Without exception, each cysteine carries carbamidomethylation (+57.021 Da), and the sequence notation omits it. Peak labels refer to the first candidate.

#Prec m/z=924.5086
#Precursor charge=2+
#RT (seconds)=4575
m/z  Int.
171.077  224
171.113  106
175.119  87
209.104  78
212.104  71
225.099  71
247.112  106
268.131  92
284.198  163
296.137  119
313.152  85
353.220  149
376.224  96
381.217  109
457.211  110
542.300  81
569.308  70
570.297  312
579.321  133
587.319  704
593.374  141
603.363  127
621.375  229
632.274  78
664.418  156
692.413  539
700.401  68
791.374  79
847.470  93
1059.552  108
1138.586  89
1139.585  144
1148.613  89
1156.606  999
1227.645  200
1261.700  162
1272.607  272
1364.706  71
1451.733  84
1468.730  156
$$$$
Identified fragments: b2 = 171.113 | int. HA = 209.104 | int. PN = 212.104 | int. SH = 225.099 | b3 = 284.198 | int. SHA = 296.137 | int. PNT = 313.152 | y3 = 376.224 | int. PPDF = 457.211 | y5-H2O = 569.308 | y5-NH3 = 570.297 | y5 = 587.319 | b6-H2O = 603.363 | b6 = 621.375 | a7 = 664.418 | b7 = 692.413 | y6 = 700.401 | y7 = 847.470 | y9 = 1059.552 | y10-H2O = 1138.586 | y10-NH3 = 1139.585 | b11 = 1148.613 | y10 = 1156.606 | y11 = 1227.645 | b12 = 1261.700 | y12 = 1364.706 | y13 = 1451.733
Top candidate: VALLSHAPPDFLPNTQK
Assignment confidence: 0.99
Modifications: none
Chemical formula: C85H134N22O24
Calculated mass: 1846.9941 Da
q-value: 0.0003
From protein: Collagen alpha-6(VI) chain (COL6A6, A6NMZ7)
Position in protein: 2010-2026
Precursor neutral mass: 1847.003 Da

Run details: The sample analysed here came from Homo sapiens. The peptides result from digestion with trypsin. Instrument: Orbitrap Fusion Lumos, HCD.